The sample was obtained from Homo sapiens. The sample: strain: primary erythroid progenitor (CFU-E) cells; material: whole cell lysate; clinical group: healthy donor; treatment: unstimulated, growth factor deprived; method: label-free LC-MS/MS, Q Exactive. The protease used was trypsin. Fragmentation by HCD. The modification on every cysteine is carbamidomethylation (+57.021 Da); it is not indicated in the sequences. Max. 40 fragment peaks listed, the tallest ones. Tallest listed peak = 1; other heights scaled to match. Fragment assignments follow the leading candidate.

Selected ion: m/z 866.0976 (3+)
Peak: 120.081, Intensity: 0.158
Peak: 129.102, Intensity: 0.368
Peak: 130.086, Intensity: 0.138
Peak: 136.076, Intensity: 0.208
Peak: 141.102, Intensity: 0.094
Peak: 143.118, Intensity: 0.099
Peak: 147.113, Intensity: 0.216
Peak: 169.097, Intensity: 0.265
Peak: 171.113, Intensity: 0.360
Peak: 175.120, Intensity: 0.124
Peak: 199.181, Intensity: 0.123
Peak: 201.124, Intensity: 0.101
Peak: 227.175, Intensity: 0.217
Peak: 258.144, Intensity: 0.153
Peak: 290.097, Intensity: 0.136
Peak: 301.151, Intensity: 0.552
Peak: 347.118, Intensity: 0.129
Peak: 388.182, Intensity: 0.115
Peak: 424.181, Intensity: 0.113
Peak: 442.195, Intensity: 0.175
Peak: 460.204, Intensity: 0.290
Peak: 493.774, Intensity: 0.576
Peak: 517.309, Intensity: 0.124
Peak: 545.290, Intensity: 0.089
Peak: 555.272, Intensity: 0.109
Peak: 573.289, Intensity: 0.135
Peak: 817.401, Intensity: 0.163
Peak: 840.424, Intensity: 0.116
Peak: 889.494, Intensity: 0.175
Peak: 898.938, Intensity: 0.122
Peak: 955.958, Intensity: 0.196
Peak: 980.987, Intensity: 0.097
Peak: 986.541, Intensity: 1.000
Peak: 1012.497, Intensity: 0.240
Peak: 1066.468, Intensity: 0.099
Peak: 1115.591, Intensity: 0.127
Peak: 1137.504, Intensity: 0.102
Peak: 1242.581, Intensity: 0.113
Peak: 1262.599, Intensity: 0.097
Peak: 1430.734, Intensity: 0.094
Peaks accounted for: 147.11 is y1 +K; 517.31 is y4 +NQK; 889.49 is y7 +PFQ; 986.54 is y8 +P; 493.77 is y8^2; 1115.59 is y9 +E; 817.40 is y14^2; 898.94 is y15^2 +Y; 955.96 is y16^2 +N; 1012.50 is y17^2 +L; 171.11 is b2 +LG; 258.14 is b3 +S; 460.20 is b5 +SD; 573.29 is b6 +I; 129.10 is y1-H2O; 130.09 is y1-NH3; 442.20 is b5-H2O; 555.27 is b6-H2O; 143.12 is a2; 545.29 is a6; 199.18 is int IL-CO; 227.18 is int IL; 290.10 is int SSD; 347.12 is int GSSD; 120.08 is imm(F); 136.08 is imm(Y)
First choice: LGSSDILNYSGNLM[Oxidation]EPPFQNQKK
Confidence in the match: confident
Other possibilities: none found
Mods: oxidation on M14
Monoisotopic mass: 2595.2639 Da
Precursor mass error: +2.7 ppm
Backbone bonds with an ion: 12 of 22
Organism: Homo sapiens
Order not shown by the fragments: L1-G2, S4-D5, S10-M14, P17-Q19, N20-K22